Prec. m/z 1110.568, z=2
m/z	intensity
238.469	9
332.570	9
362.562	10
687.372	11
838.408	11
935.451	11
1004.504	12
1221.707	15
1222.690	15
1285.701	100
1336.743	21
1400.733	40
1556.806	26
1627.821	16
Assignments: 687.372 y7; 1004.504 y10; 1285.701 y13; 1400.733 y14; 1556.806 y16; 1627.821 y17; 935.451 b10
Ranking: {"IASYASAGVDPAIM[Oxidation]GIGPVSATR": 0.90}
Modified residues: oxidation on M14 | Monoisotopic mass: 2219.1256 Da | Explained intensity: 70% | Bond coverage: 6 of 22 | Protein's organism: Pseudomonas aeruginosa | Order not fixed by the main ion series: I1-S6, G8-V9, P11-I13, M14-I16, G17-R23

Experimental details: Sample species: Pseudomonas aeruginosa BWHPSA046. The sample: strain: PAO1; material: total cell lysate; extract: streptavidin enrichment of desthiobiotin-clicked proteins. Protease used: trypsin. Data acquired on Q Exactive Plus. Peaks come from MaxQuant's processed lists, in which most multiply charged fragments are given as 1+.